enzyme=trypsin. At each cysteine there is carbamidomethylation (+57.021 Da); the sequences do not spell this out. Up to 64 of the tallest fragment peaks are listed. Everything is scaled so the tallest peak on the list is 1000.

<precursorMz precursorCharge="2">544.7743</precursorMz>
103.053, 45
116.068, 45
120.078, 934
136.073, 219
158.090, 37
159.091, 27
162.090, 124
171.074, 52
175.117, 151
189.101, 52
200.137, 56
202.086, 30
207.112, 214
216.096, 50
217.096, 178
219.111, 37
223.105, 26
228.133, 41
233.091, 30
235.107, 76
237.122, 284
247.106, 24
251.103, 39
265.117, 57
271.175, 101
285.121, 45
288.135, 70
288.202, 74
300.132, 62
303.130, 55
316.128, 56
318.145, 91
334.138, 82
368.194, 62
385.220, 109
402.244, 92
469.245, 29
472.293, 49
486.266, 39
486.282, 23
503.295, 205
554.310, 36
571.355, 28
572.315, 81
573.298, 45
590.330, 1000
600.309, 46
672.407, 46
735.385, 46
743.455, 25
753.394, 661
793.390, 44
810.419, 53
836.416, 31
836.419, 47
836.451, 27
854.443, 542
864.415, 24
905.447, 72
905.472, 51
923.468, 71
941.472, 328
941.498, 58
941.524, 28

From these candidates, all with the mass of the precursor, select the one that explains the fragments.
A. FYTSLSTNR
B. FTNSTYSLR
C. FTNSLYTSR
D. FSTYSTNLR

The answer is FSTYSTNLR, option D.

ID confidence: 0.99
Annotation:
120.08 imm. F
136.07 imm. Y
158.09 y1-17
175.12 y1
207.11 a2
217.10 b2-18
228.13 internal NL
233.09 internal YS-18
235.11 b2
251.10 internal YS
265.12 internal TY
271.18 y2-17
285.12 internal STN-18
288.20 y2
303.13 internal STN
318.15 b3-18
368.19 y6-18(2+)
385.22 y3-17
402.24 y3
486.27 y4-17
503.30 y4
572.32 y5-18
573.30 y5-17
590.33 y5
735.39 y6-18
753.39 y6
836.42 y7-18
854.44 y7
923.47 y8-18
941.47 y8